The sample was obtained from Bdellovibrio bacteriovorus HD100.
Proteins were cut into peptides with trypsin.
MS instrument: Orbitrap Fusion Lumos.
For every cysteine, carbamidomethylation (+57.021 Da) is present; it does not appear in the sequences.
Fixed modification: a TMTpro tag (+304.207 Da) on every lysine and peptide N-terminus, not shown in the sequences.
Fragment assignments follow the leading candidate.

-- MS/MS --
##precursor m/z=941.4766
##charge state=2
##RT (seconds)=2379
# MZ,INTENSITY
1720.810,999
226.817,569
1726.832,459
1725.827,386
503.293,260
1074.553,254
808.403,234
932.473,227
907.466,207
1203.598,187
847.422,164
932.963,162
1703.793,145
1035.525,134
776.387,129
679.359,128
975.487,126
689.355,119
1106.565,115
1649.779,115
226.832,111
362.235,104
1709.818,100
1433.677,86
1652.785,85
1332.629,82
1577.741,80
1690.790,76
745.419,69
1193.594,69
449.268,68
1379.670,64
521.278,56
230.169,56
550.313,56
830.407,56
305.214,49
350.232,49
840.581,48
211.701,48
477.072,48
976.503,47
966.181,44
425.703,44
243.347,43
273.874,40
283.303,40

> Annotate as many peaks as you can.
305.214	tag ion
362.235	b1
449.268	b2
503.293	y4
550.313	b3
679.359	b4
689.355	y6
776.387	y7
808.403	b5
830.407	y8-NH3
847.422	y8
907.466	b6
932.473	precursor-H2O 2+
932.963	precursor-NH3 2+
975.487	y9
1035.525	b7
1074.553	y10
1106.565	b8
1193.594	b9
1203.598	y11
1332.629	y12
1379.670	b11
1433.677	y13
1577.741	b13-NH3
1690.790	b14-NH3

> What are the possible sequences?
GSTEEVQASGEQSLR, high, 99%

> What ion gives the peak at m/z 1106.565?
The identity of the m/z 1106.565 peak is b8: the first 8 residues (GSTEEVQA), charge 1+.

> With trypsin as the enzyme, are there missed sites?
No site was missed.

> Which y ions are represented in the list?
y4, y6, y7, y8, y9, y10, y11, y12 and y13.

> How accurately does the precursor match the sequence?
The error is -0.7 ppm relative to the theoretical m/z of 941.4773.